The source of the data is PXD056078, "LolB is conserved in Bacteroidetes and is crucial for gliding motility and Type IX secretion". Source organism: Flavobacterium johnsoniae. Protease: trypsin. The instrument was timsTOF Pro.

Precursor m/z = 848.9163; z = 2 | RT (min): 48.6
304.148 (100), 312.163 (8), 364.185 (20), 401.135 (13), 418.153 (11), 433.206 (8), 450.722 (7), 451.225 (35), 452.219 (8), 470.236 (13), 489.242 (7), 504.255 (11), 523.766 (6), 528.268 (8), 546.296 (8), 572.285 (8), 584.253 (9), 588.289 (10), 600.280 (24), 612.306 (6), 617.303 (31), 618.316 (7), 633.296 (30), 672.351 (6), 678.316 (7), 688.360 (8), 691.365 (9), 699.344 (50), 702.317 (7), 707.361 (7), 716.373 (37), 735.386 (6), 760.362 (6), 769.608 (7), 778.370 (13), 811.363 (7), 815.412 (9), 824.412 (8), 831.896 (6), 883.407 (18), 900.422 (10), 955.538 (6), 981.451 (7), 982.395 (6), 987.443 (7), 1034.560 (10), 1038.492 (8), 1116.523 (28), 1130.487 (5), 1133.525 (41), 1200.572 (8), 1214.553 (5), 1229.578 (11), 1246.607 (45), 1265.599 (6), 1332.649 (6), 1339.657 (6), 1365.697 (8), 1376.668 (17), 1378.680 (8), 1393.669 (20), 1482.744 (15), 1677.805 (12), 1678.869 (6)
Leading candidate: QNLNFVSNSELFPTS
Posterior probability: 90%
Modified residues: none
Formula: C75H113N19O26
Calculated monoisotopic mass: 1695.8104 Da
Precursor mass error: +4.5 ppm
Protein: Peptidase family M48 (SAMN05444388_115108, A0A1M5V2M0)
Location: 26-40
Taxon: Flavobacterium johnsoniae
Neutral mass: 1695.818 Da
Annotated peaks:
- y3, 304.15
- y4, 451.23
- y9, 981.45
- b4, 470.24
- b5, 617.30
- b6, 716.37
- b10, 1133.53
- b11, 1246.61
- b12, 1393.67
- y4-H2O, 433.21
- y5-H2O, 546.30
- b4-H2O, 452.22
- b5-NH3, 600.28
- b6-NH3, 699.34
- b8-NH3, 900.42
- b9-NH3, 987.44
- b11-NH3, 1229.58
- internal NLNF, 489.24